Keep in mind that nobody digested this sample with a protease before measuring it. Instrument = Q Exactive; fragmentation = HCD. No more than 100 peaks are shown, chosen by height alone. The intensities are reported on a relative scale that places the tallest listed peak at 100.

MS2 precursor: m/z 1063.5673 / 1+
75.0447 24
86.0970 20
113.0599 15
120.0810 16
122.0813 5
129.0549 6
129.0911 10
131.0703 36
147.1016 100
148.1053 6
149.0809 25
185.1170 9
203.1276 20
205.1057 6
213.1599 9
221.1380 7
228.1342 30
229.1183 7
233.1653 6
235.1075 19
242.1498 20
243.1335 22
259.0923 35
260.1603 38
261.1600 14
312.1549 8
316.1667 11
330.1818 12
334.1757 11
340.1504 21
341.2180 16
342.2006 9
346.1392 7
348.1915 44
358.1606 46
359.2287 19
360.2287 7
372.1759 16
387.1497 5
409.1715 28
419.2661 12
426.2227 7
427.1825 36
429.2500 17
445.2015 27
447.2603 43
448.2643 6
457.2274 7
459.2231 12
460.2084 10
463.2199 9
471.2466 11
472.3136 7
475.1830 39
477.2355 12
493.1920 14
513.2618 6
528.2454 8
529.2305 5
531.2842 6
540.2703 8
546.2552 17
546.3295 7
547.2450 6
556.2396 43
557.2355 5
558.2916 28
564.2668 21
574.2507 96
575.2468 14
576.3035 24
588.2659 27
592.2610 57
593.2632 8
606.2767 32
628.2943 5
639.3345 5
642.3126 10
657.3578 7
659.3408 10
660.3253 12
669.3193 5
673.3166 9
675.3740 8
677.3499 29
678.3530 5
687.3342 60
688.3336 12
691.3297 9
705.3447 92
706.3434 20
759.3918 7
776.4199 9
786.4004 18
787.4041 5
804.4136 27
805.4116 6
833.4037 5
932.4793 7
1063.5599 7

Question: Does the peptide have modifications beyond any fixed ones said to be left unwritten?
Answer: No, there is none to report.

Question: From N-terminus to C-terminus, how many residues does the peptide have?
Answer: A total of 9 residues.

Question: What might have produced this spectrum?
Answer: EEVSFIVQL, secure

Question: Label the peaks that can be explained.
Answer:
mz,ion
260.1603,y2
359.2287,y3
472.3136,y4
259.0923,b2
358.1606,b3
592.2610,b5
705.3447,b6
804.4136,b7
932.4793,b8
242.1498,y2-H2O
341.2180,y3-H2O
427.1825,b4-H2O
574.2507,b5-H2O
687.3342,b6-H2O
786.4004,b7-H2O
564.2668,a5
677.3499,a6
776.4199,a7
1063.5599,precursor
316.1667,internal VSF-H2O
330.1818,internal SFI-H2O
334.1757,internal VSF
348.1915,internal SFI
360.2287,internal FIV
447.2603,internal VSFI
463.2199,internal EVSF
86.0970,imm L/I
120.0810,imm F
448.2643,internal VSFI isotope
593.2632,b5 isotope
678.3530,a6 isotope
688.3336,b6-H2O isotope
706.3434,b6 isotope
787.4041,b7-H2O isotope
805.4116,b7 isotope

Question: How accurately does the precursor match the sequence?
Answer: A theoretical m/z of 1063.5670 puts the error at +0.3 ppm.

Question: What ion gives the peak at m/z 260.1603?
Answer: Ion y2 is the peak at m/z 260.1603: the last 2 residues (QL), charge 1+.

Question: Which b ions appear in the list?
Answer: b2, b3, b5, b6, b7 and b8.

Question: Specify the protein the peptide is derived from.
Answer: Microtubule-associated serine/threonine-protein kinase 3 (MAST3, O60307), residues 260 to 268.